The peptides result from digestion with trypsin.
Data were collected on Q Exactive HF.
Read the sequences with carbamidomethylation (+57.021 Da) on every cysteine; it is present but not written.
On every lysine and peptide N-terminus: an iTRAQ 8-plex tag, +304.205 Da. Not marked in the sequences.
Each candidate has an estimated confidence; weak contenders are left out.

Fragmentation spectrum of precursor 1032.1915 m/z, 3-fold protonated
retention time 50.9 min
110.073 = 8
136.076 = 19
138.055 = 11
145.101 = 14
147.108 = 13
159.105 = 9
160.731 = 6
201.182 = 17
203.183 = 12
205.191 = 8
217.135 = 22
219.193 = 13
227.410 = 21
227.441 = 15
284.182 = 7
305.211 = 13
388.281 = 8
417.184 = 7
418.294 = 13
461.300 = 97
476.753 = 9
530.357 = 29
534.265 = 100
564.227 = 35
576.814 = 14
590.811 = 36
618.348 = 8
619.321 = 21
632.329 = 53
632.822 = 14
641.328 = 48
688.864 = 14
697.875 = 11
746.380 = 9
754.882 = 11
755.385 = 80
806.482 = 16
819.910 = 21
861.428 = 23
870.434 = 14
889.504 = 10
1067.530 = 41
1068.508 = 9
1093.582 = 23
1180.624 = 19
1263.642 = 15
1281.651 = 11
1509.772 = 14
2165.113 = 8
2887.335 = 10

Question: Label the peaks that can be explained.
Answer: 564.227 y5, 1093.582 y7 +PK, 476.753 b5^2, 1067.530 b6 +D, 534.265 b6^2, 1180.624 b7 +L, 590.811 b7^2, 1281.651 b8 +T, 641.328 b8^2, 697.875 b9^2 +L, 1509.772 b10 +D, 755.385 b10^2, 819.910 b11^2 +E, 870.434 b12^2 +T, 1263.642 b8-H2O, 632.329 b8-H2O^2, 632.822 b8-NH3^2, 688.864 b9-H2O^2, 746.380 b10-H2O^2, 861.428 b12-H2O^2, 530.357 internal PK, 889.504 internal PKPFD, 136.076 immonium Y, 305.211 cleaved tag

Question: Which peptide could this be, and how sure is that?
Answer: RPCFSDLTLDETYVPKPFDGE
Match confidence: high

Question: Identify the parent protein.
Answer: Albumin (B3VHM9), residues 484 to 504 (shared; other genes: 2).

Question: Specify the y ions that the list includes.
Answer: y5 and y7.

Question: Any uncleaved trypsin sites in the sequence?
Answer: There are none.

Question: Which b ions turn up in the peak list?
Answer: b5, b6, b7, b8, b9, b10, b11 and b12.